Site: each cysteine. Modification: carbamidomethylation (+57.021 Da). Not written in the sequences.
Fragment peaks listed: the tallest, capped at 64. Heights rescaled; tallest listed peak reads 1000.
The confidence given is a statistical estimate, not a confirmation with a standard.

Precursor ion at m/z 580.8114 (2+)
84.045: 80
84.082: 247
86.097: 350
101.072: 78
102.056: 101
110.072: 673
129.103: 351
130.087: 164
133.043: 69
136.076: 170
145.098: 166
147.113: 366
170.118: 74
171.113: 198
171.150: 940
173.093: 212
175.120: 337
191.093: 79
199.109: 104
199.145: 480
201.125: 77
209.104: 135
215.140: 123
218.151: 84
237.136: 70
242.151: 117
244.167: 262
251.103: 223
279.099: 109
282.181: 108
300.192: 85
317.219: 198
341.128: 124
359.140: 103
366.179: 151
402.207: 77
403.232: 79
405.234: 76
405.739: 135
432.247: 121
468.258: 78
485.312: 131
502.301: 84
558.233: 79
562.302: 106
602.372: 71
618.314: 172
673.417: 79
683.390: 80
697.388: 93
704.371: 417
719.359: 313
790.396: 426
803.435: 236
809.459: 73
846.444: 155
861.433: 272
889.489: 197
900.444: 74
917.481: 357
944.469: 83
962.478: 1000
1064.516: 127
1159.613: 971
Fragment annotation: 147.11: y1+ +K, 317.22: y3+ +GL, 432.25: y4+ +D, 618.31: y6+ +GE, 719.36: y7+ +T, 790.40: y8+ +A, 861.43: y9+ +A, 962.48: y10+ +T, 199.15: b2+ +VV, 300.19: b3+ +T, 129.10: y1-H2O+, 130.09: y1-NH3+, 944.47: y10-H2O+, 282.18: b3-H2O+, 171.15: a2+, 84.05: Imm-E-H2O, 84.08: Imm-K-NH3, 86.10: Imm-L/I, 102.06: Imm-E
Rank 1: VVTAATGEDGLK
Confidence: near certain, 99%
Molecular formula: C49H85N13O19
Calculated monoisotopic mass: 1159.6085 Da
Observed mass: 1159.608 Da

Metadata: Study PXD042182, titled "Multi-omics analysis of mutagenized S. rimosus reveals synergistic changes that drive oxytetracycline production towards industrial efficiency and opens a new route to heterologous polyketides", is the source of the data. The specimen is from Streptomyces rimosus subsp. rimosus. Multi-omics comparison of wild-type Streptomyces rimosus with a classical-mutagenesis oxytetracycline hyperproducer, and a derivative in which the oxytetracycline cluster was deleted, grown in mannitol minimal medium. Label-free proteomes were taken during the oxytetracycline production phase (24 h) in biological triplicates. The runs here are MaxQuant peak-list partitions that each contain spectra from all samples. The sample: material: cells. Digestion protease: trypsin. Note that the instrument was Q Exactive HF. Multiply charged fragments may be listed at their singly charged m/z, since the data were charge-deconvoluted.